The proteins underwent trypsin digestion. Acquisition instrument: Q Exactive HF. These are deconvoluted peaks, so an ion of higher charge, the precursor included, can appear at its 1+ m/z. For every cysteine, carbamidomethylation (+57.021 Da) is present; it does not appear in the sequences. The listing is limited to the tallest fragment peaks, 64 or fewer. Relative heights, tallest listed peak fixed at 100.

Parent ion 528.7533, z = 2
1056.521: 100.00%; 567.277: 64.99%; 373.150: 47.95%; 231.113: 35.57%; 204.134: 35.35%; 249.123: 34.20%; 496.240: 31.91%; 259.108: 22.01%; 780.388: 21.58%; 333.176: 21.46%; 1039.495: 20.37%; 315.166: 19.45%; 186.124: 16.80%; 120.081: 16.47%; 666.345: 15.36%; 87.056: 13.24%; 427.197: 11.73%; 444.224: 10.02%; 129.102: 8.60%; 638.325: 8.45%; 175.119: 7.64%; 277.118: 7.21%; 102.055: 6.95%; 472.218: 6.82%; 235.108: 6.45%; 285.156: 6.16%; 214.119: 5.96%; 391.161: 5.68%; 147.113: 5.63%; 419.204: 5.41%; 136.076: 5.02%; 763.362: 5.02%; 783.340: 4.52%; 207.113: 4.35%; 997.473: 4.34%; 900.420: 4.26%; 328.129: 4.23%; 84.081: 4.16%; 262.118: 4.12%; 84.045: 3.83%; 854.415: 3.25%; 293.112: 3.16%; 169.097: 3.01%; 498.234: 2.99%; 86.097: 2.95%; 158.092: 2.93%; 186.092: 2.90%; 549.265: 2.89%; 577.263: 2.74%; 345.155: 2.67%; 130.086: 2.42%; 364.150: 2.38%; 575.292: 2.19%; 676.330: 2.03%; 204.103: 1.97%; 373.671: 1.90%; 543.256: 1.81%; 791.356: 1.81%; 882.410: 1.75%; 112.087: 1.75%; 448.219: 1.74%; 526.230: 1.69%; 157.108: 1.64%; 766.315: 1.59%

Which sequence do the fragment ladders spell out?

Precursor neutral mass is 1055.492 Da (m/z 528.7533, charge state 2+).

y series, read from the C-terminus, beginning at water plus a proton (19.018):
y1 147.113: +128.095 = K
y2 204.134: +57.021 = G
y3 333.176: +129.042 = E
y4 496.240: +163.064 = Y
y5 567.277: +71.037 = A
y6 666.345: +99.068 = V
y7 780.388: +114.043 = N
Remaining mass between the last y ion and MH+: 276.11 = tentatively E + F, order unknown

Take a proton (1.007) as the start and read the b series from the N-terminus:
b2 277.118: +276.111 = tentatively E + F, order unknown
b3 391.161: +114.043 = N

These singly charged ions give only part of the sequence: [276.111]NVAYEGK.

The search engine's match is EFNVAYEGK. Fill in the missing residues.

276.111: EF, 276.111 by calculation
The peptide's calculated mass is 1055.492 Da.

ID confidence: very strong
Annotated peaks: y5 567.277; b3-H2O 373.150; y2 204.134; a2 249.123; y4 496.240; b2-H2O 259.108; y7 780.388; y3 333.176; y3-H2O 315.166; y2-H2O 186.124; Imm-F 120.081; y6 666.345; Imm-N 87.056; y1-H2O 129.102; b2 277.118; a1 102.055; b4-H2O 472.218; int. AY 235.108; int. NVA 285.156; int. NV 214.119; b3 391.161; y1 147.113; Imm-Y 136.076; y7-NH3 763.362; int. AY-CO 207.113; Imm-K-NH3 84.081; int. FN 262.118; Imm-E-H2O 84.045; int. YE 293.112; y5-H2O 549.265; y1-NH3 130.086; int. AYE 364.150; b5-H2O 543.256; int. NVAY 448.219